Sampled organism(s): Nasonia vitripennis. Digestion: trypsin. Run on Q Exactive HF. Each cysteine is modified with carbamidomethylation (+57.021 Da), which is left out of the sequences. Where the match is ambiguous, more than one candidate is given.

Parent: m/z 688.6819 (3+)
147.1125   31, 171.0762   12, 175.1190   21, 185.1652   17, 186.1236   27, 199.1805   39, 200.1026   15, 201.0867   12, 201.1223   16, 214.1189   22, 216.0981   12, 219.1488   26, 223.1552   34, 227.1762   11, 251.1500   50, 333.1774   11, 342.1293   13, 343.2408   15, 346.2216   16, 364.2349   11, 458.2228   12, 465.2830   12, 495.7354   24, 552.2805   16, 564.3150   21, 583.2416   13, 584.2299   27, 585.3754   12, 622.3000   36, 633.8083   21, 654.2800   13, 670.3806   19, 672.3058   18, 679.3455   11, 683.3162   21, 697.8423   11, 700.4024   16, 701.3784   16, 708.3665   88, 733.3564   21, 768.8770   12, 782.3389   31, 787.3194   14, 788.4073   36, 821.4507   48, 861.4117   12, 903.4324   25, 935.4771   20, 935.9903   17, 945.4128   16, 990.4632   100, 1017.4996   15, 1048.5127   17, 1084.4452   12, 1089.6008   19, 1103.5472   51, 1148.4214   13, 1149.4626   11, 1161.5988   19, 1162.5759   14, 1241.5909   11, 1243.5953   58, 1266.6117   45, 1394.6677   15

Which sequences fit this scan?
HLLTQDLPEDW(+15.99)DKNPVK 90%

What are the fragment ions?
y1 at 147.1125, a2 at 223.1552, b2 at 251.1500, internal-PED at 342.1293, b3-H2O at 346.2216, b3 at 364.2349, internal-LTQD at 458.2228, b4 at 465.2830, y5 at 585.3754, y10(2+) at 622.3000, y6 at 700.4024, b6 at 708.3665, b7 at 821.4507, b14(2+) at 861.4117, y8 at 1017.4996, b10 at 1162.5759, y10 at 1243.5953

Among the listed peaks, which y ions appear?
y1, y5, y6, y8 and y10.